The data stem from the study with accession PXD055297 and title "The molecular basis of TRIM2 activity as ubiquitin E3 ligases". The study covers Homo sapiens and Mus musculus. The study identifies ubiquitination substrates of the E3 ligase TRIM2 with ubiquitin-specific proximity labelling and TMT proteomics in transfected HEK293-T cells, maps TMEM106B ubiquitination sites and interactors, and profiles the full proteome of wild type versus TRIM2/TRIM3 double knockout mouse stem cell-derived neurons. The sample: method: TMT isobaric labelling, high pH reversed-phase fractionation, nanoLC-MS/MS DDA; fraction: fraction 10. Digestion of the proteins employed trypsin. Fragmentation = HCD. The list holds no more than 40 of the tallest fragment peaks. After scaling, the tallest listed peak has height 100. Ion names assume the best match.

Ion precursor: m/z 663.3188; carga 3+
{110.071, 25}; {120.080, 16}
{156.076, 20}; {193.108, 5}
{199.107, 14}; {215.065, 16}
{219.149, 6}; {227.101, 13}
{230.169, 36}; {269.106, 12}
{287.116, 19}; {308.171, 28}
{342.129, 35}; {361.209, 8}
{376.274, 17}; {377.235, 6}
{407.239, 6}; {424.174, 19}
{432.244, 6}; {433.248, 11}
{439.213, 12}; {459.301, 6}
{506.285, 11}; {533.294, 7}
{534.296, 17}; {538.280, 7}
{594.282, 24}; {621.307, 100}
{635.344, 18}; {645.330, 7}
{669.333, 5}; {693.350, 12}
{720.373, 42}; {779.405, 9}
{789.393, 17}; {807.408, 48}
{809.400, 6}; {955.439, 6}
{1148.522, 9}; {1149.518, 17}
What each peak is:
- y1 +H, 156.08
- y2 +M, 287.12
- y3 +H, 424.17
- y5 +GL, 594.28
- y6 +V, 693.35
- y8 +DF, 955.44
- b1 +(+229.16)-F, 377.24
- b2 +E, 506.29
- b3 +D, 621.31
- b4 +V, 720.37
- b5 +S, 807.41
- b8 +PED, 1148.52
- y2-18, 269.11
- b5-18, 789.39
- a5, 779.41
- internal PE-28, 199.11
- internal PE, 227.10
- internal GLH, 308.17
- internal PED, 342.13
- internal VGLH, 407.24
- internal GLHM, 439.21
- imm. H, 110.07
- imm. F, 120.08
- cleaved tag, 230.17
Match: (+229.16)-FEDVSPEDFVGLHMH (0.99)
Modifications: a TMT 6/10/11-plex tag on the N-terminus
Chemical formula: C87[13C]4H131N20[15N]O27S
Calculated monoisotopic mass: 1986.9349 Da
Precursor mass error: -0.1 ppm
Explained intensity: 77%
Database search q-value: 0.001
Protein: Protocadherin Fat 3 (Fat3, Q8BNA6)
Protein positions: 3652-3666
Precursor neutral mass: 1986.935 Da